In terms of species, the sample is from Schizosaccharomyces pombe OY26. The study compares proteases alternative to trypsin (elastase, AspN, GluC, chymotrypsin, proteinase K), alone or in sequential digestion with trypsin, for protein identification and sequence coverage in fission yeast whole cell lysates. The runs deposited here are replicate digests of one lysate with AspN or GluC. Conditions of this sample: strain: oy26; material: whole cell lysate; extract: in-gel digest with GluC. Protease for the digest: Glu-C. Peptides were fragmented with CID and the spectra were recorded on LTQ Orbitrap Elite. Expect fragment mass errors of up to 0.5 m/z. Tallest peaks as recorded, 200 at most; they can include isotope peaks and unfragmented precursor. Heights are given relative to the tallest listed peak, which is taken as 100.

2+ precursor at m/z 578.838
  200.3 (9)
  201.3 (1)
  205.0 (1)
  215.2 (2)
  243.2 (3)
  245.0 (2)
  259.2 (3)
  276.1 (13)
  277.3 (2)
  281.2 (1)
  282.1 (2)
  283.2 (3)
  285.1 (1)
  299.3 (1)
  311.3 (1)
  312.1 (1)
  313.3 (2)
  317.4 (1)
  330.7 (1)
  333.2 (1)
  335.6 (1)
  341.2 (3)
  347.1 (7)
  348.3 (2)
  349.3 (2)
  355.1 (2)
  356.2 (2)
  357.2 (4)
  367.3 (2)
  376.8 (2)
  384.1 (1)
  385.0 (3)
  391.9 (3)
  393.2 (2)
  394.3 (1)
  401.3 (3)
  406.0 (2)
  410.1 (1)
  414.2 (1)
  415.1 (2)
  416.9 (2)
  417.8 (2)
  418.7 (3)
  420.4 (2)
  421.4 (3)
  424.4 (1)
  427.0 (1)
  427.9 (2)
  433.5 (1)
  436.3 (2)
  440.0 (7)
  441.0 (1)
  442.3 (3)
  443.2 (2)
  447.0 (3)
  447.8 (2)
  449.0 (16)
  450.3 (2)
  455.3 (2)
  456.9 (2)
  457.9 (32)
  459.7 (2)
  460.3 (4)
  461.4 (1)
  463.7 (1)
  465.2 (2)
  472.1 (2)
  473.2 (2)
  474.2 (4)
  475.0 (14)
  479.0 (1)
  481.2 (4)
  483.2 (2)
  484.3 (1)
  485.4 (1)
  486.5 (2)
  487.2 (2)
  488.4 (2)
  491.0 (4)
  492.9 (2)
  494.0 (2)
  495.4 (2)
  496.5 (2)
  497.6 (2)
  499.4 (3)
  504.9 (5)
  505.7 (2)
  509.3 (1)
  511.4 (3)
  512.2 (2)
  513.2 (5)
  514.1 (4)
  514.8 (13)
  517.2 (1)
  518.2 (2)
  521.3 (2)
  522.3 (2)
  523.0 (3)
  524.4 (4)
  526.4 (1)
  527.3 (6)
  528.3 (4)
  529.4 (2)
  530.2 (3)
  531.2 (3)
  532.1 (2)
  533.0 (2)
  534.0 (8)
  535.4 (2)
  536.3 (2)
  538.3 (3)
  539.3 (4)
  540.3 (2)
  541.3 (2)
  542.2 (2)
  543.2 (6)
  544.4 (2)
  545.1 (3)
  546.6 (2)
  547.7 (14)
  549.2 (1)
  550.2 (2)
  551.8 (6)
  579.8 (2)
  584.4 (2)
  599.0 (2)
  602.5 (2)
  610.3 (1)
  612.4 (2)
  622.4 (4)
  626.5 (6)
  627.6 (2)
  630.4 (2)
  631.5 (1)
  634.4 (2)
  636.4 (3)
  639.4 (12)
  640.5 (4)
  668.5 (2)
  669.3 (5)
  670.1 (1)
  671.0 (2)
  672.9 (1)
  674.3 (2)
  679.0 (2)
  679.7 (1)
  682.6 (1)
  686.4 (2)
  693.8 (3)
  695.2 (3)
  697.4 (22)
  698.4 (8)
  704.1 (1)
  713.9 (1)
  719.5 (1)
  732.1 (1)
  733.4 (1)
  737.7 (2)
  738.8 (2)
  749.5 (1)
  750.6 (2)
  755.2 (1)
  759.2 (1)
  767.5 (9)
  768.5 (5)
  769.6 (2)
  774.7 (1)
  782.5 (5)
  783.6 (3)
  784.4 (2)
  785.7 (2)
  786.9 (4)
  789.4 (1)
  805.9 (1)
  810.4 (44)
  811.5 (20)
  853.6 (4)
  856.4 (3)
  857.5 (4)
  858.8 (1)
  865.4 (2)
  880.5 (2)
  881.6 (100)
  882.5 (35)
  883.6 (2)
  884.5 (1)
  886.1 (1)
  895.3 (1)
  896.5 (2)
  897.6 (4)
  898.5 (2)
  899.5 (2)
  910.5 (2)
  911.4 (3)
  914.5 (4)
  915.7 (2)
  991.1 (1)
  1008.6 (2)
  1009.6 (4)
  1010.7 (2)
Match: LEQRVALAKE (99%)
PTMs: none | Chemical formula: C50H89N15O16 | Bonds covered: 7 of 9 | Taxon: Schizosaccharomyces pombe | Precursor neutral mass: 1155.661 Da | Residues the ladder does not order: L1-E2, Q3-R4
Fragment assignments: {"243.2": "b2", "276.1": "y2", "347.1": "y3", "449.0": "y8-H2O^2+", "457.9": "y8^2+", "460.3": "y4", "461.4": "y4 isotope", "527.3": "b4", "626.5": "b5", "627.6": "b5 isotope", "697.4": "b6", "698.4": "b6 isotope", "810.4": "b7", "811.5": "b7 isotope", "881.6": "b8", "882.5": "b8 isotope", "896.5": "y8-H2O", "914.5": "y8", "915.7": "y8 isotope", "1009.6": "b9", "1010.7": "b9 isotope"}